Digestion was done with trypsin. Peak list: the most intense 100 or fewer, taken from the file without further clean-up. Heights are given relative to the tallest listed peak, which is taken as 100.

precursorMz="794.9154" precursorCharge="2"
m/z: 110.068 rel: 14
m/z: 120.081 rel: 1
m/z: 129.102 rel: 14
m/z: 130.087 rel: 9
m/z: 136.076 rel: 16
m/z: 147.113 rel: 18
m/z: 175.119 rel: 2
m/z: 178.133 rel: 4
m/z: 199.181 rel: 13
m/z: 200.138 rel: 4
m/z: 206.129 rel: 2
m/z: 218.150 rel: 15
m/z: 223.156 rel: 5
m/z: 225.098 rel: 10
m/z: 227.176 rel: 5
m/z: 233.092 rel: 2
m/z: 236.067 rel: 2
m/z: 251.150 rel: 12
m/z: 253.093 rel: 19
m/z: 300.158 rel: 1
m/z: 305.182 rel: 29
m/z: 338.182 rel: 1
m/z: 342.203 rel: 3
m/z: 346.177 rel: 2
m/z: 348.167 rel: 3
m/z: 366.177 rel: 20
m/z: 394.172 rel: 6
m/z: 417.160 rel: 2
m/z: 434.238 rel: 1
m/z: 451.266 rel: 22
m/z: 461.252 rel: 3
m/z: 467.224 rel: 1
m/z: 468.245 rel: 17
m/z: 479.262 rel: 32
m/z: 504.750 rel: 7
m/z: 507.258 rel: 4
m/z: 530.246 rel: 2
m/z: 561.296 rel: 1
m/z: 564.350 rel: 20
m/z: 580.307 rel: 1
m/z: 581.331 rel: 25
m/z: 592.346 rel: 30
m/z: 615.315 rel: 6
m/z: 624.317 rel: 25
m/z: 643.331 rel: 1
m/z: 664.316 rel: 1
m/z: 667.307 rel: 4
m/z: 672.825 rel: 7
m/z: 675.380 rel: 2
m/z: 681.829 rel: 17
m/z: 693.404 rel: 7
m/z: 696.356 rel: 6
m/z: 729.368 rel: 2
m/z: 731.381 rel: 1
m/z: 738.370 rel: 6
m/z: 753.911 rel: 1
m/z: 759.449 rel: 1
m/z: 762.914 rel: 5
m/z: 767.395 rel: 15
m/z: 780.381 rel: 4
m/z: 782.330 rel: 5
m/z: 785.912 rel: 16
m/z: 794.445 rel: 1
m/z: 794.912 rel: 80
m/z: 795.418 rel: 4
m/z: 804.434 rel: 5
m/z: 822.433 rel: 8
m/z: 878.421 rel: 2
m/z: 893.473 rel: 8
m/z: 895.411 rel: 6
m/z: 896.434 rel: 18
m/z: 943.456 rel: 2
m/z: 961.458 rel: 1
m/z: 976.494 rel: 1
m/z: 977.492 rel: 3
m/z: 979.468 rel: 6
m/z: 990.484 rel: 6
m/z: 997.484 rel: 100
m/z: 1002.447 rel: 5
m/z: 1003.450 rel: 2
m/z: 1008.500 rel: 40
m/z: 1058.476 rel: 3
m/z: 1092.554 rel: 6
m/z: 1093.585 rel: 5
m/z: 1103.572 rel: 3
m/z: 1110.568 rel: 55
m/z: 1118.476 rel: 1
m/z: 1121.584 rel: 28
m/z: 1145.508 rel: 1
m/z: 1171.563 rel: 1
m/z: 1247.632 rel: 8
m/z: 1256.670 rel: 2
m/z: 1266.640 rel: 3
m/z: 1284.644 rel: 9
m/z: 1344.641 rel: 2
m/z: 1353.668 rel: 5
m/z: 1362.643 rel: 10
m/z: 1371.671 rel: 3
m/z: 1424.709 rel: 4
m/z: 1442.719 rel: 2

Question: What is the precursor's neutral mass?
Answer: In daltons, 1587.816, from (m/z − 1.00728) × 2.

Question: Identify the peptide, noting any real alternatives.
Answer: {"LLDHLTEADLYSAK": 0.99}

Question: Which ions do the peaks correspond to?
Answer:
y1 147.113
y2 218.150
y3 305.182
y4 468.245
y5 581.331
y6 696.356
y7 767.395
y8 896.434
y9 997.484
y10 1110.568
y11 1247.632
y11^2 624.317
y12 1362.643
y12^2 681.829
y13^2 738.370
b2 227.176
b3 342.203
b4 479.262
b5 592.346
b7 822.433
b8 893.473
b9 1008.500
b9^2 504.750
b10 1121.584
b10^2 561.296
b11 1284.644
b12 1371.671
b13 1442.719
y1-H2O 129.102
y1-NH3 130.087
y2-H2O 200.138
y8-H2O 878.421
y9-H2O 979.468
y10-H2O 1092.554
y11-H2O^2 615.315
y12-H2O 1344.641
y12-H2O^2 672.825
y13-H2O^2 729.368
b4-H2O 461.252
b6-H2O 675.380
b9-H2O 990.484
b10-H2O 1103.572
b11-H2O 1266.640
b12-H2O 1353.668
b13-H2O 1424.709
a2 199.181
a4 451.266
a5 564.350
a7 794.445
a10 1093.585
p-H2O^2 785.912
p^2 794.912
int(HL-CO) 223.156
int(DH-CO) 225.098
int(HL) 251.150
int(DH) 253.093
int(ADL) 300.158
int(LDH) 366.177
int(TEAD) 417.160
int(DHLT) 467.224
Imm-Y 136.076
p^2 M+1 795.418

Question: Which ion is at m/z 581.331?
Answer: That peak, m/z 581.331, is y5: the last 5 residues (LYSAK), charge 1+.